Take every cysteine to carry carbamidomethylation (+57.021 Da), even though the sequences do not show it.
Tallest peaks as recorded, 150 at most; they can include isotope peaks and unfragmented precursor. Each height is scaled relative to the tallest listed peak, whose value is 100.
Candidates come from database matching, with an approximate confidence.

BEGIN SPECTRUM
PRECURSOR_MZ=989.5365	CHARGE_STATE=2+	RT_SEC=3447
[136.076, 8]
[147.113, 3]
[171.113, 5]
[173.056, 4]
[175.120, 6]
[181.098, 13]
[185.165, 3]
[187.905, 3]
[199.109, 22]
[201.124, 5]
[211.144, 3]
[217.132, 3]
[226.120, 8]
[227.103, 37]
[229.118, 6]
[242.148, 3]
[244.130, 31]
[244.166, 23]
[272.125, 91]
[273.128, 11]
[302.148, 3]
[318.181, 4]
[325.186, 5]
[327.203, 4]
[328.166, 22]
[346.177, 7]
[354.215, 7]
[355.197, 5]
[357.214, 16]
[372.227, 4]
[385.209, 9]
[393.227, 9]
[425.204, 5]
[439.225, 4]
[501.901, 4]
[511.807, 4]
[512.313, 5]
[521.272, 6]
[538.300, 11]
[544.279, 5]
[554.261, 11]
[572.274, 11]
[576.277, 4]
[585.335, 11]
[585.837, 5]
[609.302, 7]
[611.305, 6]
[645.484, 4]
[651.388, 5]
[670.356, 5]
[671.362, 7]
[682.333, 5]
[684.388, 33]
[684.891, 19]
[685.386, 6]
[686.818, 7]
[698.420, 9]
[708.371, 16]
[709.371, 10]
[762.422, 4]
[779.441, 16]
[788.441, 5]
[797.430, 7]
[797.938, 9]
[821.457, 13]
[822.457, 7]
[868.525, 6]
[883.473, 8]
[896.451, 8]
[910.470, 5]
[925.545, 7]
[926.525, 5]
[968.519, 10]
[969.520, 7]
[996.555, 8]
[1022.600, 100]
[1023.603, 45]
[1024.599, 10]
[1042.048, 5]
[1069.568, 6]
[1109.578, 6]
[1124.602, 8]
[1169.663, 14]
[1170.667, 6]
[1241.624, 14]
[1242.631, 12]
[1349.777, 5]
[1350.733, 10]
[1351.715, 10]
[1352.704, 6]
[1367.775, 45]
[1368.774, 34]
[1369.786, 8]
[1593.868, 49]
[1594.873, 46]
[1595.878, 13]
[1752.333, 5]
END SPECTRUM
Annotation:
* 147.113 = y1
* 244.166 = y2
* 372.227 = y3
* 698.420 = y6
* 868.525 = y8
* 925.545 = y9
* 1022.600 = y10
* 511.807 = y10++
* 1169.663 = y11
* 585.335 = y11++
* 1367.775 = y13
* 684.388 = y13++
* 1593.868 = y15
* 797.430 = y15++
* 173.056 = b2
* 272.125 = b3
* 385.209 = b4
* 611.305 = b6
* 354.215 = y3-H2O
* 355.197 = y3-NH3
* 1349.777 = y13-H2O
* 1350.733 = y13-NH3
* 788.441 = y15-H2O++
* 244.130 = a3
* 357.214 = a4
* 171.113 = int(AV)
* 181.098 = int(PT-H2O)
* 199.109 = int(PT)
* 211.144 = int(IP)
* 226.120 = int(QP)
* 227.103 = int(PE)
* 242.148 = int(IQ)
* 302.148 = int(FPG)
* 325.186 = int(PGAV)
* 327.203 = int(NVI)
* 328.166 = int(PTF-H2O)
* 346.177 = int(PTF)
* 425.204 = int(PEPT)
* 538.300 = int(PGAVNV)
* 572.274 = int(PEPTF)
* 273.128 = b3 13C
* 512.313 = y10++ 13C
* 585.837 = y11++ 13C
* 684.891 = y13++ 13C
* 797.938 = y15++ 13C
* 1023.603 = y10 13C
* 1024.599 = y10 13C2
* 1170.667 = y11 13C
* 1368.774 = y13 13C
* 1369.786 = y13 13C2
* 1594.873 = y15 13C
* 1595.878 = y15 13C2
Possible identities: {"N(deam)GVIPEPTFPGAVNVIQPK": "98%"}
Modifications: deamidation on N1; Formula: C91H144N22O27; Calculated mass: 1977.0571 Da; Share of listed intensity explained: 73%; Bonds covered: 12 of 18; Source protein: Elongation factor 3 (FUG_LOCUS416569, A0A2H3GMK4); Protein positions: 330-348

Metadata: Source organism: Fusarium graminearum. Sample conditions: extract: stress granule-enriched fraction. The proteins had been digested by trypsin. Acquisition was done on Q Exactive.